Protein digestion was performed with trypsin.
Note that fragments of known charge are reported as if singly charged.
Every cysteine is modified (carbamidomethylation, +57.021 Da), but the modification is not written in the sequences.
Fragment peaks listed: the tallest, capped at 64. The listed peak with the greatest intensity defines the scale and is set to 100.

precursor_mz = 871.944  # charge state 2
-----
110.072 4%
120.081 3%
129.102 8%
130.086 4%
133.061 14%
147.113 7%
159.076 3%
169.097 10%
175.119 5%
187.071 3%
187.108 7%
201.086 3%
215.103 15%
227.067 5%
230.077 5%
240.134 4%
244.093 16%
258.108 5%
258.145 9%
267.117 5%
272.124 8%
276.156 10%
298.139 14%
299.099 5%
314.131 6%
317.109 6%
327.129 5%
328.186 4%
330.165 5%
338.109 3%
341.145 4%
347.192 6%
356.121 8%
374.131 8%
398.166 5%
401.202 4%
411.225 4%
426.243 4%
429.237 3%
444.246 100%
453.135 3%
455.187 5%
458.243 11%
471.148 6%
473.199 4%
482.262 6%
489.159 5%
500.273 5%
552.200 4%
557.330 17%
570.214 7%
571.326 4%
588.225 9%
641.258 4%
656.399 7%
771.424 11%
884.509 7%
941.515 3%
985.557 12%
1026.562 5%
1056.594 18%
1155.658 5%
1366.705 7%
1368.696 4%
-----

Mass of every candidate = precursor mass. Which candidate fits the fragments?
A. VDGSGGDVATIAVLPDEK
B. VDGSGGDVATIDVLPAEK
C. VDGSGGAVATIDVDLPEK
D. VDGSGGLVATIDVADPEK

Candidate B: VDGSGGDVATIDVLPAEK.

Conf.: 99%
Peak labels: {"444.246": "y(4)", "1056.594": "y(10)", "557.330": "y(5)", "215.103": "b(2)", "298.139": "int PAE", "985.557": "y(9)", "771.424": "y(7)", "276.156": "y(2)", "169.097": "int PA", "258.145": "y(2)-H2O", "588.225": "b(7)", "272.124": "b(3)", "129.102": "y(1)-H2O", "570.214": "b(7)-H2O", "884.509": "y(8)", "147.113": "y(1)", "656.399": "y(6)", "187.108": "a(2)", "347.192": "y(3)", "317.109": "int DGSG", "230.077": "int GGD", "1155.658": "y(11)", "455.187": "b(6)-H2O", "398.166": "b(5)-H2O", "330.165": "y(3)-NH3", "473.199": "b(6)", "130.086": "y(1)-NH3", "341.145": "b(4)-H2O", "328.186": "int IDV", "401.202": "int ATID", "411.225": "int LPAE", "201.086": "int AE", "429.237": "int TIDV"}